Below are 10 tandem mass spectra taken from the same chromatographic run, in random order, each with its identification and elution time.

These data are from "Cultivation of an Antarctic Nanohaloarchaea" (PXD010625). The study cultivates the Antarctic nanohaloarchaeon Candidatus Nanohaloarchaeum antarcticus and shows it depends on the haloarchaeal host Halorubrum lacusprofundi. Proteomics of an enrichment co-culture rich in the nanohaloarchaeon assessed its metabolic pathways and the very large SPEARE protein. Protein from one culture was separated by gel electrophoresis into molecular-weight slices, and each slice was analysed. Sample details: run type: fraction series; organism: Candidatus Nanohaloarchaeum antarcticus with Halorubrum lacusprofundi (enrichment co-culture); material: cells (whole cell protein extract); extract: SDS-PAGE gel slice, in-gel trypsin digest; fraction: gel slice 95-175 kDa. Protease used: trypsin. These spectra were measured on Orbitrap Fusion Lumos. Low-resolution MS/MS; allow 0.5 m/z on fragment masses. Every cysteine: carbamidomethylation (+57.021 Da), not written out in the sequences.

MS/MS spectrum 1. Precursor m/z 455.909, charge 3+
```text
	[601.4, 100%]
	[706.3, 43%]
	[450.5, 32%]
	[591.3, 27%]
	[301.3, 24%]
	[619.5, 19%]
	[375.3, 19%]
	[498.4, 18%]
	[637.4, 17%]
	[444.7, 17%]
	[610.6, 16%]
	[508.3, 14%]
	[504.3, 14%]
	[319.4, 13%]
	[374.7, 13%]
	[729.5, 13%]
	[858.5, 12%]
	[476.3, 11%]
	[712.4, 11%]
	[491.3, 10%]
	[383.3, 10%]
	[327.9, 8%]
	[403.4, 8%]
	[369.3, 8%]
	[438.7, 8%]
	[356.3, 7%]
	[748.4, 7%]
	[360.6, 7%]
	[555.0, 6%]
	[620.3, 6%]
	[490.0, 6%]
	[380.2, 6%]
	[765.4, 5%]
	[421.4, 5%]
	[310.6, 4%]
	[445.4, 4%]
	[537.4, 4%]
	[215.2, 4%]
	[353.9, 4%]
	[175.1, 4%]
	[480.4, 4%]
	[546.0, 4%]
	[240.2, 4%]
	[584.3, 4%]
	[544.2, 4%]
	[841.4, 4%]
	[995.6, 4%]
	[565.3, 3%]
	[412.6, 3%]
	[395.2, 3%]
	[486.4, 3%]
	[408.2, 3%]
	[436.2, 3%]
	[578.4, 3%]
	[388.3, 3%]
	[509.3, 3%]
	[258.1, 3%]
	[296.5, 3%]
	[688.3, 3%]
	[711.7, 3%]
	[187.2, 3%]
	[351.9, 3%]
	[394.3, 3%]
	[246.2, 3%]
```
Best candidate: KEIHEQPESLR [firm]
Peak identities:
175.1: y1
240.2: b2-H2O
258.1: b2
301.3: y5²⁺
319.4: b5²⁺
375.3: y3
383.3: b6²⁺
480.4: a4
491.3: b4-NH3
498.4: y8²⁺
504.3: y4
508.3: b4
509.3: b4 isotope
555.0: y9²⁺
584.3: y5-NH3
601.4: y5
610.6: y10-H2O²⁺
619.5: y10²⁺
637.4: b5
712.4: y6-NH3
729.5: y6
748.4: b6-NH3
765.4: b6
841.4: y7-NH3
858.5: y7
995.6: y8
RT: 21.1 min

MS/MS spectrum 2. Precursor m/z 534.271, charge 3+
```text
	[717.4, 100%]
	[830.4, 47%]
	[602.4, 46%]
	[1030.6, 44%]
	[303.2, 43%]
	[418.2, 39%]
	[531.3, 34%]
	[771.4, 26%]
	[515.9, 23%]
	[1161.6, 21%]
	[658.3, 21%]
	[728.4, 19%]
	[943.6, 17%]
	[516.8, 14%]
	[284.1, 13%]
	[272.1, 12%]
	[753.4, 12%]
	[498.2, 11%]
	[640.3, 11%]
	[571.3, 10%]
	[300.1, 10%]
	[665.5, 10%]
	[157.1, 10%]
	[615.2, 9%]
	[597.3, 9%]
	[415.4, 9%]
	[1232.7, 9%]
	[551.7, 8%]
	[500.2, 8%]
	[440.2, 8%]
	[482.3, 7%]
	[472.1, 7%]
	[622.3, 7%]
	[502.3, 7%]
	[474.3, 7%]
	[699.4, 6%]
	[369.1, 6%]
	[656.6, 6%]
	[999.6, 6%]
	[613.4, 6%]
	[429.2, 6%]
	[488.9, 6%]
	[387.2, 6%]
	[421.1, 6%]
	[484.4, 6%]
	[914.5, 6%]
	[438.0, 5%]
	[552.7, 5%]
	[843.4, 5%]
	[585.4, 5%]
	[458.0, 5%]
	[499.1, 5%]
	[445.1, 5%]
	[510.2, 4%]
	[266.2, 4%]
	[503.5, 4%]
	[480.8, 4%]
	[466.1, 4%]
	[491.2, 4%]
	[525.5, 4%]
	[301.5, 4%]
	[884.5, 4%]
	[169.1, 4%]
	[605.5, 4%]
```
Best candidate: GVDPAMSLLDAIDQR [firm]
Peak identities:
157.1: b2
266.2: y4²⁺
272.1: b3
303.2: y2
369.1: b4
418.2: y3
440.2: b5
500.2: b10²⁺
515.9: y9²⁺
531.3: y4
571.3: b6
602.4: y5
640.3: b7-H2O
658.3: b7
665.5: y12²⁺
699.4: y6-H2O
717.4: y6
753.4: b8-H2O
771.4: b8
830.4: y7
884.5: b9
943.6: y8
999.6: b10
1030.6: y9
1161.6: y10
1232.7: y11
RT: 41.1 min

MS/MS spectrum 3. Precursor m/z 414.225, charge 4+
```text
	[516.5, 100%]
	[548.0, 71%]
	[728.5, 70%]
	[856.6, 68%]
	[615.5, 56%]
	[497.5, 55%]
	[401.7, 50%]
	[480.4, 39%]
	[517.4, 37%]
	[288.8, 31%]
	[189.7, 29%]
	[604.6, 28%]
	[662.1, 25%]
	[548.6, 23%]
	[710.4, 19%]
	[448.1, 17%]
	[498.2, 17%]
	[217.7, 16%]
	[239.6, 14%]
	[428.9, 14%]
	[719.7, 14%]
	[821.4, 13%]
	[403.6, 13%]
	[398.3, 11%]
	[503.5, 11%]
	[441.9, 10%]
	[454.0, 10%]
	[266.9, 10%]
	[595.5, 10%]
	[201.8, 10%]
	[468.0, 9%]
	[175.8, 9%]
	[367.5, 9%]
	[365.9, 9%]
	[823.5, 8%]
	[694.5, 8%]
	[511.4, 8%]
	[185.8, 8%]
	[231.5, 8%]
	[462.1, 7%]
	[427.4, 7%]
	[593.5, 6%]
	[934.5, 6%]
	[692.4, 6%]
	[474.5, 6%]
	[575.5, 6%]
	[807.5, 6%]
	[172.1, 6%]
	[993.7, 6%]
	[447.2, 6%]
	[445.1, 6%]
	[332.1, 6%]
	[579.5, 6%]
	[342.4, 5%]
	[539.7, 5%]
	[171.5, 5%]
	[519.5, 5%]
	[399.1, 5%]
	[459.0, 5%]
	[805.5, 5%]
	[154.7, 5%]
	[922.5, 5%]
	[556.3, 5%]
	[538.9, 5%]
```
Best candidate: SEDDLTHKLVDIIR [firm]
Peak identities:
332.1: b3
365.9: y9³⁺
403.6: y10³⁺
428.9: y7²⁺
441.9: y11³⁺
447.2: b4
480.4: y12³⁺
497.5: y8²⁺
511.4: b9-H2O²⁺
516.5: y4
517.4: y4 isotope
538.9: y9-H2O²⁺
548.0: y9²⁺
595.5: y10-H2O²⁺
604.6: y10²⁺
615.5: y5
662.1: y11²⁺
719.7: y12²⁺
728.5: y6
856.6: y7
993.7: y8
RT: 34.4 min

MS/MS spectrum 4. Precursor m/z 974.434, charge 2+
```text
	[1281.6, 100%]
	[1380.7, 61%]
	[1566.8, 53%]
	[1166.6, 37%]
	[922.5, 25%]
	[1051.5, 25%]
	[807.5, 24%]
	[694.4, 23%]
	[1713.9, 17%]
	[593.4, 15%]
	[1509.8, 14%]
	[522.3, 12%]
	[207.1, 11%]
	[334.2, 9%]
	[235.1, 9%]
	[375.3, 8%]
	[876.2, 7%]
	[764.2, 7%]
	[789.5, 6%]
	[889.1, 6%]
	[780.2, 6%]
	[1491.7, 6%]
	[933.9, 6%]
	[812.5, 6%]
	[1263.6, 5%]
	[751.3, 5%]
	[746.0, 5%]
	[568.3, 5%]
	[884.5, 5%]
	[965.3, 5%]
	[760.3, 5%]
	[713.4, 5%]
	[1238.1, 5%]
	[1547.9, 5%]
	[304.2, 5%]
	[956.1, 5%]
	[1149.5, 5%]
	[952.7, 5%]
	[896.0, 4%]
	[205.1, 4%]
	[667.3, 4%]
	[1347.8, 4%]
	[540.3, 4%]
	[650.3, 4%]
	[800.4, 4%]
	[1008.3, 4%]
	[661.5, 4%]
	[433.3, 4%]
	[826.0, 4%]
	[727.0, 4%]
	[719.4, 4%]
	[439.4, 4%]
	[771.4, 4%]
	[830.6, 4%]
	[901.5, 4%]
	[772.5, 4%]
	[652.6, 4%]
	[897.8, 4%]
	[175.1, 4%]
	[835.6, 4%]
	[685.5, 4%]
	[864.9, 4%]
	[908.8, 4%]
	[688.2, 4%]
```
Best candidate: AYFGEVDDEDLTAFAER [firm]
Peak identities:
175.1: y1
207.1: a2
235.1: b2
304.2: y2
375.3: y3
522.3: y4
540.3: a5
568.3: b5
593.4: y5
650.3: b6-NH3
667.3: b6
694.4: y6
764.2: b7-H2O
789.5: y7-H2O
807.5: y7
922.5: y8
1051.5: y9
1149.5: y10-NH3
1166.6: y10
1263.6: y11-H2O
1281.6: y11
1380.7: y12
1491.7: y13-H2O
1509.8: y13
1566.8: y14
1713.9: y15
RT: 36.6 min

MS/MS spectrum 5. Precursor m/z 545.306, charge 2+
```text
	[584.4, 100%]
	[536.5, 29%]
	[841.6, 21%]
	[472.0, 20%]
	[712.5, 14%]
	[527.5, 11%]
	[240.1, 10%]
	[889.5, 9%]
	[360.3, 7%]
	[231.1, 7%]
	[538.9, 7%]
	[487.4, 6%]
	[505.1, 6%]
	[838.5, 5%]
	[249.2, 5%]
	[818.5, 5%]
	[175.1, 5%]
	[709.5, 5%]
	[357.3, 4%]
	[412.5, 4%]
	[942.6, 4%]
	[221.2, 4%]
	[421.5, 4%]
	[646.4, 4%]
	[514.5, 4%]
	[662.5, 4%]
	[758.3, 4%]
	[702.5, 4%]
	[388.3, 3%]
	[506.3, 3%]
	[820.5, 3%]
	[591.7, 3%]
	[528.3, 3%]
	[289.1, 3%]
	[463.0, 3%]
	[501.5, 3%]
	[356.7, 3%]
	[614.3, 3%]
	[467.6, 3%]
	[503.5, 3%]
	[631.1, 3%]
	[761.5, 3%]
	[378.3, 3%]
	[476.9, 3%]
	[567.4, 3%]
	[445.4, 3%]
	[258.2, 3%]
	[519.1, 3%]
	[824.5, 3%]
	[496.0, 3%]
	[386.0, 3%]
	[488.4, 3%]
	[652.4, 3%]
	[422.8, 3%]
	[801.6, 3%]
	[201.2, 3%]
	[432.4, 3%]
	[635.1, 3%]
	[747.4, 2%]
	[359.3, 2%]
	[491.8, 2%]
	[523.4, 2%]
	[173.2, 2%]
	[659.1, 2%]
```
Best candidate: FTEKPVVGGR [firm]
Peak identities:
175.1: y1
221.2: a2
231.1: b2-H2O
249.2: b2
289.1: y3
360.3: b3-H2O
378.3: b3
388.3: y4
472.0: y9²⁺
487.4: y5
536.5: p-H2O²⁺
567.4: y6-NH3
584.4: y6
702.5: b6
712.5: y7
801.6: b7
824.5: y8-NH3
841.6: y8
942.6: y9
RT: 23.0 min

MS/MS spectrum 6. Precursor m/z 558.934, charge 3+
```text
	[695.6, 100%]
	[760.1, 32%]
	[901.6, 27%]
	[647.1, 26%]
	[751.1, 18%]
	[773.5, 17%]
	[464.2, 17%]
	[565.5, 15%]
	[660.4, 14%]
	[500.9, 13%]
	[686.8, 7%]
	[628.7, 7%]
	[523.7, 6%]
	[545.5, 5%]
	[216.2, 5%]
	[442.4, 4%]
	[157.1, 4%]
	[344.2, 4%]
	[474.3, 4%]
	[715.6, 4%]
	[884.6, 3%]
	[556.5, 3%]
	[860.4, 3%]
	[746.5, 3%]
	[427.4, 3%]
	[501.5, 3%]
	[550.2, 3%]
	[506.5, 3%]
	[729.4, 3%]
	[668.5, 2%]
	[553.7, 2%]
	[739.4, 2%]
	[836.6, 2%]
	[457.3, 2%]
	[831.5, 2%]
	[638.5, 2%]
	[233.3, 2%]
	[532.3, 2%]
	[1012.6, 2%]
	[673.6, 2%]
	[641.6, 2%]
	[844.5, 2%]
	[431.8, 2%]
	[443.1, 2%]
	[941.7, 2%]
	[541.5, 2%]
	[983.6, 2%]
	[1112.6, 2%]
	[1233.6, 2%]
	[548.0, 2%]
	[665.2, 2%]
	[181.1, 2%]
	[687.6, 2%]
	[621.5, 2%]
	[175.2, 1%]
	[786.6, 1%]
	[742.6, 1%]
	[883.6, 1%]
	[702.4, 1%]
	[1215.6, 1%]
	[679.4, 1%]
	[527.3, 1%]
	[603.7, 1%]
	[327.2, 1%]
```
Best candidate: GVEPYEFNTYGSRR [firm]
Peak identities:
427.4: y7²⁺
464.2: y11³⁺
500.9: y8²⁺
565.5: y9²⁺
647.1: y10²⁺
695.6: y11²⁺
739.4: y6
751.1: b13²⁺ or y12-H2O²⁺
760.1: y12²⁺
RT: 28.3 min

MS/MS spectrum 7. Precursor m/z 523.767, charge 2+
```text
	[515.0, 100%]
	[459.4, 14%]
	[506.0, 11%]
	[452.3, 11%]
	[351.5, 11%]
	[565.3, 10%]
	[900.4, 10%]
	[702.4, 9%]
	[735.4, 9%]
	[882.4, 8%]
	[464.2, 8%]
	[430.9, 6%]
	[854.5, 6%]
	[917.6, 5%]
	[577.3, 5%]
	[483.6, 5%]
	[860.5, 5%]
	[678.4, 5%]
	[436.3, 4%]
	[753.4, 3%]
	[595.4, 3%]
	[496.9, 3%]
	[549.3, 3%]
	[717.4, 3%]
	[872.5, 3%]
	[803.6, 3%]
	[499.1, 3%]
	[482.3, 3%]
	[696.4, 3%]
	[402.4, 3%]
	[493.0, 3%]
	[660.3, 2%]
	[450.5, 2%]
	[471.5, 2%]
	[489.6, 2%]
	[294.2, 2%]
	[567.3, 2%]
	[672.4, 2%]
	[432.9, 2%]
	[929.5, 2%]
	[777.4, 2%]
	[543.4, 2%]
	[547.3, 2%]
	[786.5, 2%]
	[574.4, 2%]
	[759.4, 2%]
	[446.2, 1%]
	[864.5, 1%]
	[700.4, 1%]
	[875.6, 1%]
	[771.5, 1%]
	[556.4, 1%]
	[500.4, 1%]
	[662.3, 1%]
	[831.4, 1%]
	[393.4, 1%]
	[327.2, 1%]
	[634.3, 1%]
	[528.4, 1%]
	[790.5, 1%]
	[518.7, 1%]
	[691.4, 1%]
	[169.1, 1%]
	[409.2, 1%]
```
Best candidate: EGGTHLTGFK [firm]
Peak identities:
294.2: y2
402.4: y7²⁺
430.9: y8²⁺
452.3: y4
459.4: y9²⁺
464.2: b5-H2O
482.3: b5
515.0: p-H2O²⁺
565.3: y5
577.3: b6-H2O
595.4: b6
678.4: b7-H2O
696.4: b7
702.4: y6
735.4: b8-H2O
753.4: b8
803.6: y7
860.5: y8
872.5: a9
882.4: b9-H2O
900.4: b9
917.6: y9
RT: 24.0 min

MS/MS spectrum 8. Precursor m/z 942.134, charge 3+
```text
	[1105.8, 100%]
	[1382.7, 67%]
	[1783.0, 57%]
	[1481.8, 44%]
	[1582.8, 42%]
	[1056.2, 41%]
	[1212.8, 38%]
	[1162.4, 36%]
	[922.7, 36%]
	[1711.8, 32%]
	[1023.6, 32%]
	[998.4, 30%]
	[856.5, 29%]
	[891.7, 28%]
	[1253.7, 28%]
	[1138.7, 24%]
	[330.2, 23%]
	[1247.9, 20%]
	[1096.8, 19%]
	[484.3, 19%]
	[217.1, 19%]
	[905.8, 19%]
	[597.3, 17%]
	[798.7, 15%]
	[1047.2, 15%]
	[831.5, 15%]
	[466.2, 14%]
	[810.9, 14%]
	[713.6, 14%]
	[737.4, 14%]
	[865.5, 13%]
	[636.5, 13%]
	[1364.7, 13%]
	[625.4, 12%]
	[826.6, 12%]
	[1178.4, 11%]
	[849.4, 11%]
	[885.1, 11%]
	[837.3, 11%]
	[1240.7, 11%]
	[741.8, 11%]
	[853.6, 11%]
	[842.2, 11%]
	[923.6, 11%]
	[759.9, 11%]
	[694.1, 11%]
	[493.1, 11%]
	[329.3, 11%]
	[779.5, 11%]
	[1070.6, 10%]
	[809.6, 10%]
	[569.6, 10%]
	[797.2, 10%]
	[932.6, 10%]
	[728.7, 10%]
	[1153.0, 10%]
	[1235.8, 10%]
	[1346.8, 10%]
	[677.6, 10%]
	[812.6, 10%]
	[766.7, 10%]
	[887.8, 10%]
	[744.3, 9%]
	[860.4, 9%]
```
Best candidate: SELATIVDNVAETVEDDTGKTFGGTVR [firm]
Peak identities:
217.1: b2
330.2: b3
484.3: b5-H2O
597.3: b6-H2O
636.5: y6
737.4: y7
741.8: y14²⁺
856.5: y16²⁺
865.5: y8
922.7: y9
923.6: y9 isotope
932.6: y18-H2O²⁺
998.4: y19²⁺
1023.6: y10
1047.2: y20-H2O²⁺
1056.2: y20²⁺
1096.8: y21-H2O²⁺ or b11-NH3
1105.8: y21²⁺
1138.7: y11
1162.4: y22²⁺
1212.8: y23²⁺
1253.7: y12
1364.7: y13-H2O
1382.7: y13
1481.8: y14
1582.8: y15
1711.8: y16
1783.0: y17
RT: 43.9 min

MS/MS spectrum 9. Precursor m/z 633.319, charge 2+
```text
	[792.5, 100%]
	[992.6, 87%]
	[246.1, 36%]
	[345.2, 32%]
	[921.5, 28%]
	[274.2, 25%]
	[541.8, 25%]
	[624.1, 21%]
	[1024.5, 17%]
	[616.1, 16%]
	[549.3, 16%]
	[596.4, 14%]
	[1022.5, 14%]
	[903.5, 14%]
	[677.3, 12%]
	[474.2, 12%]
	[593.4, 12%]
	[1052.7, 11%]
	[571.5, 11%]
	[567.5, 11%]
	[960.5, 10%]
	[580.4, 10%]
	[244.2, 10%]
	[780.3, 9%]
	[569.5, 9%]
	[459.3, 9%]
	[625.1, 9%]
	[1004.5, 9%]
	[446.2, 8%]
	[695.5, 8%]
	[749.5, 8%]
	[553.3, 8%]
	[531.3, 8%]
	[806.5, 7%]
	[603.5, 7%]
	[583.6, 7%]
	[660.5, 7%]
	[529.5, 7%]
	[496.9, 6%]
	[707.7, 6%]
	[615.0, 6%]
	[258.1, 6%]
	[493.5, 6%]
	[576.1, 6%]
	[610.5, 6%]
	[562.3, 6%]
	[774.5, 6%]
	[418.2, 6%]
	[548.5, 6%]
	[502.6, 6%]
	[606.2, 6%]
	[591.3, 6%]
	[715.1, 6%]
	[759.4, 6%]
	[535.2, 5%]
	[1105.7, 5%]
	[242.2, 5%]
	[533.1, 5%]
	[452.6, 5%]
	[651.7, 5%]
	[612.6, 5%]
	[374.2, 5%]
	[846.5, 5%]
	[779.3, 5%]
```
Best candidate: CLAEPVHGSAPK [firm]
Peak identities:
244.2: y2
246.1: a2
274.2: b2
345.2: b3
446.2: a4
459.3: y5
474.2: b4
496.9: y10²⁺
553.3: b5-H2O
596.4: y6
677.3: y7-H2O
695.5: y7
774.5: y8-H2O
792.5: y8
846.5: b8-H2O
903.5: y9-H2O
921.5: y9
992.6: y10
1004.5: b10-H2O
1022.5: b10
1105.7: y11
RT: 22.6 min

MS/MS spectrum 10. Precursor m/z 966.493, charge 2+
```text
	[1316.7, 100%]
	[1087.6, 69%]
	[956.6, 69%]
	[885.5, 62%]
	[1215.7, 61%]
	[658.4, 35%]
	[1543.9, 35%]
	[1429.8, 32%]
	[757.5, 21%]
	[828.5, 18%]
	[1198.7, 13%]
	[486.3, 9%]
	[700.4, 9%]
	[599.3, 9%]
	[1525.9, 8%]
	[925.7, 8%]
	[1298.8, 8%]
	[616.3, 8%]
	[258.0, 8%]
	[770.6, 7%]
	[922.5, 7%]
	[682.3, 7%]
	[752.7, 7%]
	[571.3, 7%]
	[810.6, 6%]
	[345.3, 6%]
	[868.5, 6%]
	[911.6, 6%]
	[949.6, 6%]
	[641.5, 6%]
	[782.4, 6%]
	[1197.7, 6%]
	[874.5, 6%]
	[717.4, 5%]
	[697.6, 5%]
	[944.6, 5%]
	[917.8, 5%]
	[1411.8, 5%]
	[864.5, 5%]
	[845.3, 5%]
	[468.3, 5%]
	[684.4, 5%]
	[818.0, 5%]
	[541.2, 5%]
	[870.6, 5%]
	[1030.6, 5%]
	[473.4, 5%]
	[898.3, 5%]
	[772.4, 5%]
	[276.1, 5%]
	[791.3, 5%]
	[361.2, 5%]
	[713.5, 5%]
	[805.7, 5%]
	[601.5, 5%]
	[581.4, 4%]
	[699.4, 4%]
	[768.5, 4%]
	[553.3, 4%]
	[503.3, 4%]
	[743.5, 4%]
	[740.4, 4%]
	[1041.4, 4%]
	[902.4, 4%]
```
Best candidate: GSMLNLTQMAGAVGQQAVR [firm]
Peak identities:
276.1: b3
345.3: y3
361.2: a4
473.4: y4
486.3: b5-NH3
503.3: b5
599.3: b6-NH3
601.5: y5
616.3: b6
641.5: y6-NH3
658.4: y6
699.4: b7-H2O
700.4: b7-NH3
717.4: b7
740.4: y7-NH3
757.5: y7
772.4: y15²⁺
810.6: y8-H2O
828.5: y8
845.3: b8
868.5: y9-NH3
885.5: y9
956.6: y10
1030.6: b10-NH3
1087.6: y11
1198.7: y12-NH3
1215.7: y12
1298.8: y13-H2O
1316.7: y13
1411.8: y14-H2O
1429.8: y14
1525.9: y15-H2O
1543.9: y15
RT: 36.8 min